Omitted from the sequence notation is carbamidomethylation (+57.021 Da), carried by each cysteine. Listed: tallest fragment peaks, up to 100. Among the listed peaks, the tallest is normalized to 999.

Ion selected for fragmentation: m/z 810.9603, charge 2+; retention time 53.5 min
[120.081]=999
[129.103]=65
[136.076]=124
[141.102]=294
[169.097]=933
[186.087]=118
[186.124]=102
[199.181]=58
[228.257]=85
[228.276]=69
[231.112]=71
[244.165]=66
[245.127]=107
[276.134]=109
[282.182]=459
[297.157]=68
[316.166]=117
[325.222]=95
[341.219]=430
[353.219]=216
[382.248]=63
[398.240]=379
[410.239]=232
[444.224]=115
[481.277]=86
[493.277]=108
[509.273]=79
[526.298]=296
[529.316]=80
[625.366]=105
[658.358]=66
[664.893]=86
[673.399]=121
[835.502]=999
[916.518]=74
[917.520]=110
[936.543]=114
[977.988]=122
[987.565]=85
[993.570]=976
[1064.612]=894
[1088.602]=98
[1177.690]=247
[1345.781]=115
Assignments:
244.17  y2
341.22  y3
398.24  y4
526.30  y5
625.37  y6
835.50  y8
936.54  y9
993.57  y10
1064.61  y11
1177.69  y12
1345.78  y14
673.40  y14++
276.13  b3
444.22  b5
129.10  y1-H2O
509.27  y5-NH3
141.10  internal PA-CO
169.10  internal PA
186.09  internal QG
245.13  internal FP
282.18  internal PAL
316.17  internal AFP
353.22  internal PALA
410.24  internal PALAG
120.08  imm(F)
Sequences that fit:
1) GAFPALAGTPLVQGPPK (0.99)
Mods: none
Chemical formula: C76H121N19O20
Theoretical neutral mass: 1619.9035 Da
Cleavages seen: 11 of 16
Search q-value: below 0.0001
Protein match: Cytochrome c oxidase polypeptide II (CCNA_01144, A0A0H3C5Q4)
Location: 47-63
Organism: Caulobacter vibrioides
Residues the ladder does not order: G1-F3, P4-A5, P10-L11, P16-K17

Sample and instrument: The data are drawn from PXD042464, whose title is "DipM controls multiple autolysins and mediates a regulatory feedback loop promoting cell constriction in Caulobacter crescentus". The sample derives from Caulobacter vibrioides. The peptides come from proteins digested with trypsin. Note that the data were acquired on Q Exactive Plus with HCD fragmentation.